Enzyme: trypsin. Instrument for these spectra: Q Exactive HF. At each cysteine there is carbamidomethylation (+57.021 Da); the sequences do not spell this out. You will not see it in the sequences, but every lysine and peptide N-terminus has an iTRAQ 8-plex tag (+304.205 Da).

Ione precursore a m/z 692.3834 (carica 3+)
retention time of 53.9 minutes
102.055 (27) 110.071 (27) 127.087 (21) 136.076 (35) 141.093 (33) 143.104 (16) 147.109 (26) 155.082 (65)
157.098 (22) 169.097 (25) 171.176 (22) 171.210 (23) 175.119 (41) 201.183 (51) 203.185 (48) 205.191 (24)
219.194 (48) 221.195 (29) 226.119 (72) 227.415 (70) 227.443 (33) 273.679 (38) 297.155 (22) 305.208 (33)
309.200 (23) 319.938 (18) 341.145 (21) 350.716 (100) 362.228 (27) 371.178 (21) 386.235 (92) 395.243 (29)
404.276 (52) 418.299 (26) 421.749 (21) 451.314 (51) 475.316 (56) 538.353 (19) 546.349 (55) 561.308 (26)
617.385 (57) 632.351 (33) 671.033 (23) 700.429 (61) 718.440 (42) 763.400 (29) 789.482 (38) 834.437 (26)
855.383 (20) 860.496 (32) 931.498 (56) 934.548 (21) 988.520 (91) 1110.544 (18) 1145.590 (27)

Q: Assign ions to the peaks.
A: {"175.119": "y1", "226.119": "internal GPA", "371.178": "internal PAMA", "404.276": "b1", "475.316": "b2", "546.349": "b3", "561.308": "y4", "617.385": "b4", "632.351": "y5", "700.429": "b5-18", "718.440": "b5", "763.400": "y6", "789.482": "b6", "834.437": "y7", "931.498": "y8", "988.520": "y9"}

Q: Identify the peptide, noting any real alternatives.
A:
#1 VAAATAAAGVGPAMAVWTR (0.99)

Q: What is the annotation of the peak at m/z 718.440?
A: m/z 718.440, ion b5, the first 5 residues (VAAAT), charge 1+.

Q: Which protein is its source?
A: Beta-2-syntrophin (SNTB2, A0A452FXS6), residues 3 to 21.